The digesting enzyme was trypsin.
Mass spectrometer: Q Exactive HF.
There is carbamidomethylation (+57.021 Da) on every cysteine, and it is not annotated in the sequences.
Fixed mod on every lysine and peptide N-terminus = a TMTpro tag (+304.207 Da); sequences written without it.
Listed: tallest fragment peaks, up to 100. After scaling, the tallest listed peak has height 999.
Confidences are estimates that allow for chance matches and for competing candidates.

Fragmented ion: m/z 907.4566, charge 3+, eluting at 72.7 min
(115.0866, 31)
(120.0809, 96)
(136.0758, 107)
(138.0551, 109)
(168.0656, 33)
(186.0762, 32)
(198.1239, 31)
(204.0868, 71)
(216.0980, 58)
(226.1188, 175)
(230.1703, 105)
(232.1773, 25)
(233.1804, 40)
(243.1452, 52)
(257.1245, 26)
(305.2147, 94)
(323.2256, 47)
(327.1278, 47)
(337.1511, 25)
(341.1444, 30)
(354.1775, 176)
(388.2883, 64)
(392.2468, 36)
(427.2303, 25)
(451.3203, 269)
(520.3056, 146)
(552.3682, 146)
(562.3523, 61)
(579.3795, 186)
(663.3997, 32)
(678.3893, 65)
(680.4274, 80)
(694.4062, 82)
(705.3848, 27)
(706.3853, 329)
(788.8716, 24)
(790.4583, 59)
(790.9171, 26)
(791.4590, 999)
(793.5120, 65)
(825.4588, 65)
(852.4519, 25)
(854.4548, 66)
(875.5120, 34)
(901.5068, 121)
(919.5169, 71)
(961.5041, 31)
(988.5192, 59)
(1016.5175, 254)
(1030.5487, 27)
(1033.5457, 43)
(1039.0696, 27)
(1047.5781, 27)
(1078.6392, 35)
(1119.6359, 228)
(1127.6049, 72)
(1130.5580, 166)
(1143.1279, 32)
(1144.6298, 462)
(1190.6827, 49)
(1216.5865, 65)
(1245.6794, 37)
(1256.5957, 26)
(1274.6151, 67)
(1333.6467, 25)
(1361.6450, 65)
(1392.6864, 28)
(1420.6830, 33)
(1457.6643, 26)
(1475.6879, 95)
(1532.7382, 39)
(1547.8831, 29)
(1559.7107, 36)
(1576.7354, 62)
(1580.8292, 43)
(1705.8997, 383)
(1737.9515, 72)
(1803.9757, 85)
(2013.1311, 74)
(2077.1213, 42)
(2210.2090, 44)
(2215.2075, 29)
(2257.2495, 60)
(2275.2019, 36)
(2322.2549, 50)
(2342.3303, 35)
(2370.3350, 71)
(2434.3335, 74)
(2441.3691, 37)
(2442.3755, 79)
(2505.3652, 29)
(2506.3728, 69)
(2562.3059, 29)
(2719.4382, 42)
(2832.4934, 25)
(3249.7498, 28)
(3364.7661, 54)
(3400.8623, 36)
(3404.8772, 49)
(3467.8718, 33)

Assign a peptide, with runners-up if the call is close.
SGAWFYNSGSNTPQQPDQK
Estimated probability: 99%

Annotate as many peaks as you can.
120.08 → imm(F)
136.08 → imm(Y)
198.12 → internal PQ-CO
216.10 → internal NT
226.12 → internal PQ
257.12 → internal QQ
305.21 → tag ion
341.14 → internal QPD
354.18 → internal PQQ
392.25 → b1
451.32 → y1
520.31 → b3
562.35 → y2-NH3
579.38 → y2
678.39 → a4
694.41 → y3
706.39 → b4
791.46 → y4
901.51 → y5-H2O
919.52 → y5
988.52 → a6
1016.52 → b6
1030.55 → y6-NH3
1047.58 → y6
1127.60 → y7-NH3
1130.56 → b7
1144.63 → y7
1245.68 → y8
1256.60 → b9-H2O
1274.62 → b9
1333.65 → a10
1361.65 → b10
1475.69 → b11
1559.71 → b12-NH3
1576.74 → b12

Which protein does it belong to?
Regulating synaptic membrane exocytosis protein 2 (Rims2, Q9JIS1), residues 147 to 165.

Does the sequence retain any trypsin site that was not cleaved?
Zero missed sites.

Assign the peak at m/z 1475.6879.
The ion b11 gives the peak at m/z 1475.6879; it corresponds to the first 11 residues (SGAWFYNSGSN), charge 1+.